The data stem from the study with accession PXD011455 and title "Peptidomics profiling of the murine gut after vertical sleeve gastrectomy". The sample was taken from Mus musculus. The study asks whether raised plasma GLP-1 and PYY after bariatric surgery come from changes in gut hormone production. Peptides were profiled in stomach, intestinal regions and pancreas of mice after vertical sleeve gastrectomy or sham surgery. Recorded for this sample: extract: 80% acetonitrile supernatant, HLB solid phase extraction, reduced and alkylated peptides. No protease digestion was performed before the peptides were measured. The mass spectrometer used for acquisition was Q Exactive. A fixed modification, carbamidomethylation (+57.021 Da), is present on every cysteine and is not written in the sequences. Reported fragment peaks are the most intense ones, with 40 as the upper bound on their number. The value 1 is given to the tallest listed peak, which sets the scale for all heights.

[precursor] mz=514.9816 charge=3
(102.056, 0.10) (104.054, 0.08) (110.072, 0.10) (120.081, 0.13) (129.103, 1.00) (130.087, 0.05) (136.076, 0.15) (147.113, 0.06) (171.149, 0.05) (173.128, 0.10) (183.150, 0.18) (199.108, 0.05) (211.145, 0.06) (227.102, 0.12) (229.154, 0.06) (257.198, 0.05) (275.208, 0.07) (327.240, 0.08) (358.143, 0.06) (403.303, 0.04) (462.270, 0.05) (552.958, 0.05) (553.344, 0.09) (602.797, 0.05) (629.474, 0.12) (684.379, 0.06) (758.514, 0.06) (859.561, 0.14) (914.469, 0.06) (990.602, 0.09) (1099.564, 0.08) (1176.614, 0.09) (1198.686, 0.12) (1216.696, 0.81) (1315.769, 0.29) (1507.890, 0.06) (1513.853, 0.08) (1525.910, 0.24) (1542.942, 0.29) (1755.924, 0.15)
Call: KVVPEMTEILKKK
Estimated confidence: 0.99
Modifications: none; Mass error: +1.0 ppm; Explained intensity: 64%; Bond coverage: 9 of 12; Source protein: Electron transfer flavoprotein subunit alpha, mitochondrial (Etfa, Q99LC5); Protein positions: 321-333; Organism: Mus musculus; Neutral mass: 1541.923 Da; Residues the ladder does not order: K1-V2, P4-E5
Marked peaks:
(102.056, 0.10)[imm E] (104.054, 0.08)[imm M] (110.072, 0.10)[?] (120.081, 0.13)[?] (129.103, 1.00)[y(1)-H2O] (130.087, 0.05)[y(1)-NH3] (136.076, 0.15)[?] (147.113, 0.06)[y(1)] (171.149, 0.05)[?] (173.128, 0.10)[?] (183.150, 0.18)[?] (199.108, 0.05)[internal PE-CO] (211.145, 0.06)[b(2)-NH3] (227.102, 0.12)[internal PE] (229.154, 0.06)[?] (257.198, 0.05)[y(2)-H2O] (275.208, 0.07)[y(2)] (327.240, 0.08)[b(3)] (358.143, 0.06)[internal PEM] (403.303, 0.04)[y(3)] (462.270, 0.05)[?] (552.958, 0.05)[?] (553.344, 0.09)[?] (602.797, 0.05)[?] (629.474, 0.12)[y(5)] (684.379, 0.06)[b(6)] (758.514, 0.06)[y(6)] (859.561, 0.14)[y(7)] (914.469, 0.06)[b(8)] (990.602, 0.09)[y(8)] (1099.564, 0.08)[?] (1176.614, 0.09)[?] (1198.686, 0.12)[y(10)-H2O] (1216.696, 0.81)[y(10)] (1315.769, 0.29)[y(11)] (1507.890, 0.06)[?] (1513.853, 0.08)[?] (1525.910, 0.24)[?] (1542.942, 0.29)[?] (1755.924, 0.15)[?]